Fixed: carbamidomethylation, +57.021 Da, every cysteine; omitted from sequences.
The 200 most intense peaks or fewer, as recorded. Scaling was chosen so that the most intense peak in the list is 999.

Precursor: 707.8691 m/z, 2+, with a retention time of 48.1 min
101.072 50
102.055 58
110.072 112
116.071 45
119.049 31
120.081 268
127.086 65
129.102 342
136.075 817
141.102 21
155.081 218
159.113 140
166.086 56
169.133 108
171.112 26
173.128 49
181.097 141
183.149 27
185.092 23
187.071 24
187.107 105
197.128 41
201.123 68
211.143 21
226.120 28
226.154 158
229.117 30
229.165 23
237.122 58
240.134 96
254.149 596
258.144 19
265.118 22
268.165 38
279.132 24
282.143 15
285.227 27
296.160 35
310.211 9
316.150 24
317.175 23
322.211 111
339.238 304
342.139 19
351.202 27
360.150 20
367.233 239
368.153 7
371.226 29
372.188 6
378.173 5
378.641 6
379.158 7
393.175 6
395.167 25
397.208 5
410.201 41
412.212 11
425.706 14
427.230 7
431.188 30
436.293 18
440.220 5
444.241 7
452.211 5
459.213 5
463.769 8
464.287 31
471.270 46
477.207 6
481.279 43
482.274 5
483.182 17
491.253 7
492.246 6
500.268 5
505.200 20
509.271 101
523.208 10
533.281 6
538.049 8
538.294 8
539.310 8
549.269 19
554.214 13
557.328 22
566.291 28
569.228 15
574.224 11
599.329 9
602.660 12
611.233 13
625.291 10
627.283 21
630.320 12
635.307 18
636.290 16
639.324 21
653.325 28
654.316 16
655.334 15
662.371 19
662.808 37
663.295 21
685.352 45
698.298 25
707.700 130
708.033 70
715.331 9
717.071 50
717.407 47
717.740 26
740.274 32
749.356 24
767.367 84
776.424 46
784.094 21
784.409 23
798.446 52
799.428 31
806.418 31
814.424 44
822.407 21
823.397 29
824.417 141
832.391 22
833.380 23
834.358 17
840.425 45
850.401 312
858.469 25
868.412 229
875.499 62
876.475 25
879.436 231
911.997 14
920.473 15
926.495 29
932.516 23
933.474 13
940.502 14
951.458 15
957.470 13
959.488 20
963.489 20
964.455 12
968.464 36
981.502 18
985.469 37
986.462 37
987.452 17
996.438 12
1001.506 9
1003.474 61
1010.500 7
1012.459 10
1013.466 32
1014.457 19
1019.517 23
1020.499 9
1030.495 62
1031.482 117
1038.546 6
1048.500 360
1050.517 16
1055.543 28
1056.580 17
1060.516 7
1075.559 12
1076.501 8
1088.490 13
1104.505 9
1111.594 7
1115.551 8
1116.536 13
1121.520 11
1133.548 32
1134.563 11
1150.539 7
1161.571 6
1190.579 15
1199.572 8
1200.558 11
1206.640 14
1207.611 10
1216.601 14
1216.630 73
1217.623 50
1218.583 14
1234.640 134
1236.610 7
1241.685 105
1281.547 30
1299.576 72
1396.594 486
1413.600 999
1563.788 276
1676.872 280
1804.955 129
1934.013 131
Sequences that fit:
* GPVLPPTNVGSNTY-[-0.9840], 0.80
* GPVLPTPNVGSNTY-[-0.9840], 0.15
Neutral mass: 1413.724 Da
Fragment ions under the best match: immonium Y 136.075, b3 254.149, y10 1048.500, a4 339.238, b4 367.233, b2 155.081, a3 226.154, y1 181.097, b13 1234.640, y10-NH3 1031.482, int PPTNV 509.271, b13-H2O 1216.630, a2 127.086, y10-H2O 1030.495, b9 875.499, b13-H2O iso1 1217.623, b8 776.424, int PPTN 410.201, int PPT 296.160, b5 464.287, int PPTNVG 566.291, b9-NH3 858.469, b10 932.516, int GSNT 360.150, a5 436.293, y2 282.143, y9 951.458, a13 1206.640, y5-NH3 523.208, int PVL 310.211, y3-NH3 379.158, int TNVG 372.188, y3-H2O 378.173

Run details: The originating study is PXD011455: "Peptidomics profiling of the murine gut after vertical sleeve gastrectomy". Sample organism: Mus musculus. Experimental condition: extract: 80% acetonitrile supernatant, HLB solid phase extraction, reduced and alkylated peptides. Note that the peptides were measured with no protease digestion. Tandem mass spectra were obtained on Q Exactive.